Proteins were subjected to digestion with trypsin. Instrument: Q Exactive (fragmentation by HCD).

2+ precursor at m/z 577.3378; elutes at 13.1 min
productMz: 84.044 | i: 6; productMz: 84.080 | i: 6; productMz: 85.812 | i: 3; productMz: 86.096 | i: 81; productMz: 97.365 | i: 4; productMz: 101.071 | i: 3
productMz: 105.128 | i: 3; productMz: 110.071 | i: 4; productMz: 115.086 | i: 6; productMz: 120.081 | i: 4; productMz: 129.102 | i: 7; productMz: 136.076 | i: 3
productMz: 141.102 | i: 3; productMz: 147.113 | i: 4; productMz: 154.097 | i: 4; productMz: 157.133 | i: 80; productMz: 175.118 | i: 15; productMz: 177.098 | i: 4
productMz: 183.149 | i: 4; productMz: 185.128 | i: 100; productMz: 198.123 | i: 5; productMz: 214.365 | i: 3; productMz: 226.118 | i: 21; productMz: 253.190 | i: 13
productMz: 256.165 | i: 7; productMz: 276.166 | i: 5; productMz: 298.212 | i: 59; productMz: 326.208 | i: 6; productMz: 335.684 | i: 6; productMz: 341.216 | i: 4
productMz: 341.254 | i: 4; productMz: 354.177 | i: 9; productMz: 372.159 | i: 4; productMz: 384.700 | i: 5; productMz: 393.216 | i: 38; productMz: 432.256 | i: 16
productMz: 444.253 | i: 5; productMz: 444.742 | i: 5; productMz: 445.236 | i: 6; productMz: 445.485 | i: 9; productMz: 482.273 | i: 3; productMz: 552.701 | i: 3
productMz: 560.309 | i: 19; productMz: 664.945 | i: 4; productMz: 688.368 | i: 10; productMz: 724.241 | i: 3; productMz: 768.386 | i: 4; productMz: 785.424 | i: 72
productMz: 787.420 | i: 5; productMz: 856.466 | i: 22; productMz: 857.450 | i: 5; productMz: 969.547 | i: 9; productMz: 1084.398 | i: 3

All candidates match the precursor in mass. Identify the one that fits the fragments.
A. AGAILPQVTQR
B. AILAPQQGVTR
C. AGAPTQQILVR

B; AILAPQQGVTR. Looking at matched b and y ions, we get 1 for A, 11 for B and 1 for C.

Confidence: very high, 99%
Annotation: 84.044 imm. Q-NH3; 86.096 imm. L/I; 101.071 imm. Q; 157.133 a2; 175.118 y1; 185.128 b2; 198.123 internal PQ-CO; 226.118 internal PQ; 276.166 y2; 298.212 b3; 335.684 y6-H2O++; 354.177 internal PQQ; 384.700 y7-NH3++; 393.216 y7++; 432.256 y4; 560.309 y5; 688.368 y6; 785.424 y7; 856.466 y8; 969.547 y9